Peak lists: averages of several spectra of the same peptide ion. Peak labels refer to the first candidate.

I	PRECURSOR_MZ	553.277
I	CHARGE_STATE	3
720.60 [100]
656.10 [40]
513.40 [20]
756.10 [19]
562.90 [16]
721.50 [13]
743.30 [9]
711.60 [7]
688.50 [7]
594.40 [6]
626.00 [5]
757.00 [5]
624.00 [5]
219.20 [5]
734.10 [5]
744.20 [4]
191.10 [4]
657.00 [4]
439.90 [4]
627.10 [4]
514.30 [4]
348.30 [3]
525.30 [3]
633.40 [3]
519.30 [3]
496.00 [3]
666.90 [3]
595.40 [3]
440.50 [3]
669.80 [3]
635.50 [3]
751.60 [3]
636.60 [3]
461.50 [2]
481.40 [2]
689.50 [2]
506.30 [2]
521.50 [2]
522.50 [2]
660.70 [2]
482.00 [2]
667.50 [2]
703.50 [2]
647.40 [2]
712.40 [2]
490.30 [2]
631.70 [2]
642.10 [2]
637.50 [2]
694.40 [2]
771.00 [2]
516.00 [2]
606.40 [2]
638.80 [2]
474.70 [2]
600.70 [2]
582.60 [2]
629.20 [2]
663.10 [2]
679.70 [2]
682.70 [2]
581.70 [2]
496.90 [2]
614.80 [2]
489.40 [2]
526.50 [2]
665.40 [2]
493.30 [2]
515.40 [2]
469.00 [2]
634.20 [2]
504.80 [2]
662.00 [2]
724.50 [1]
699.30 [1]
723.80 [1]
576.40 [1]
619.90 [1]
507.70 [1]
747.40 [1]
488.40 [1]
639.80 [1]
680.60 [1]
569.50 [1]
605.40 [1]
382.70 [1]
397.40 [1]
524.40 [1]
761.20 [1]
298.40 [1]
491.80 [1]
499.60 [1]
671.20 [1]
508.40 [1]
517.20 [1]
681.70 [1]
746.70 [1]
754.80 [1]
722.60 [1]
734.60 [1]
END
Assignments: 219.20 b2, 348.30 b3, 513.40 y9++, 562.90 y10++, 594.40 y5, 595.40 y5 isotope, 633.40 b5, 656.10 y11++, 720.60 y12++, 756.10 y13++
Possible identities:
1. FAEWVFNGIGRSM[Oxidation]K 0.99
Mods: oxidation on M13; Explained intensity: 50%; Protein: Pyrroline-5-carboxylate reductase (pro3, Q9P7Y7); Protein's organism: Schizosaccharomyces pombe

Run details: The sample analysed here came from Schizosaccharomyces pombe. For these spectra the fragmentation method was CID. Fragment tolerance: 0.5 m/z.